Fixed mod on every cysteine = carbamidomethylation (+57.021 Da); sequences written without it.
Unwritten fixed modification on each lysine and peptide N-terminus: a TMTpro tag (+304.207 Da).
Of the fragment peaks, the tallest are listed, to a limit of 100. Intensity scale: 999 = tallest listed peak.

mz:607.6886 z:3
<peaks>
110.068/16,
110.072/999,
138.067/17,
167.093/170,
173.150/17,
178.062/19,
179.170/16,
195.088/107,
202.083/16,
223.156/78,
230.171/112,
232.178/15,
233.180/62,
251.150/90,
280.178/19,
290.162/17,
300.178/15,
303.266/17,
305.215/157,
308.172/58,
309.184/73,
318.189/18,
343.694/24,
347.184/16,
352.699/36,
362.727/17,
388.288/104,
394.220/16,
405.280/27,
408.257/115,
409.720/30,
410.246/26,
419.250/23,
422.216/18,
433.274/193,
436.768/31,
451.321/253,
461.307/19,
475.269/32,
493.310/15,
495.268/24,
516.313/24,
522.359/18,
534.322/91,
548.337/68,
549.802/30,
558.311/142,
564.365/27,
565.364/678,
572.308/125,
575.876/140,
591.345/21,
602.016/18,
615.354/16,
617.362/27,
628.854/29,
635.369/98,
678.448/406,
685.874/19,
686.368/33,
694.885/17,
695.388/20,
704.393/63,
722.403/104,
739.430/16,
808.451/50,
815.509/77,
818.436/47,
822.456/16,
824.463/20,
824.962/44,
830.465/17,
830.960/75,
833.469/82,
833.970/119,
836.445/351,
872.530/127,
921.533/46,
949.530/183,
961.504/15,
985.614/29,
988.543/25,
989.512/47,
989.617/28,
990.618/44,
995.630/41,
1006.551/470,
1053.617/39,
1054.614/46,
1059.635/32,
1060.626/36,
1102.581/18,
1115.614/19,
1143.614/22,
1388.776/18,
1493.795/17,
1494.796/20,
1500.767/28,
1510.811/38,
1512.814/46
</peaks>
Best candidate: QTTSNLGHLNK (firm, 99%)
Elemental formula: C66[13C]14H135N19[15N]4O24
Calculated mass: 1820.0401 Da
Precursor mass error: +2.1 ppm
Bond coverage: 10 of 10
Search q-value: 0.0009
From protein: 26S proteasome non-ATPase regulatory subunit 14 (PSMD14, O00487)
Residues the ladder does not order: none
Ion assignments:
- Imm-H, 110.07
- int(GH-CO), 167.09
- int(GH), 195.09
- int(SN), 202.08
- int(HL-CO), 223.16
- int(HL), 251.15
- tag ion, 305.22
- int(LGH), 308.17
- a1, 405.28
- y4^2+, 408.26
- int(NLGH), 422.22
- b1, 433.27
- y5^2+, 436.77
- y1, 451.32
- y6^2+, 493.31
- b2-H2O, 516.31
- b2, 534.32
- y2-NH3, 548.34
- y2, 565.36
- b8^2+, 572.31
- precursor-NH3^3+, 602.02
- b3-H2O, 617.36
- b9^2+, 628.85
- b3, 635.37
- y3, 678.45
- b10^2+, 685.87
- b4-H2O, 704.39
- b4, 722.40
- a5, 808.45
- y4, 815.51
- b5-H2O, 818.44
- b5, 836.45
- y5, 872.53
- a6, 921.53
- b6, 949.53
- y6, 985.61
- b7-H2O, 988.54
- b7, 1006.55
- a8, 1115.61
- b8, 1143.61
- y10, 1388.78

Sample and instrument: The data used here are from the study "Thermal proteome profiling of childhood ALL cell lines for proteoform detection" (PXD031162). Taxon: Homo sapiens. Thermal proteome profiling of 20 childhood B cell precursor acute lymphoblastic leukemia cell lines was used to detect functional proteoform groups from peptide melting curves and to link proteoform thermal stability to drug sensitivity. Each TMTpro 16-plex set combines eight heating temperatures (41–63 °C) of two cell lines and was deeply fractionated by HiRIEF before LC-MS/MS. Experimental condition: material: cells; health: childhood B cell precursor acute lymphoblastic leukemia; extract: soluble protein after heat treatment; fraction: 57. Proteolysis was carried out with trypsin. Precursors were fragmented using HCD; instrument: Q Exactive HF.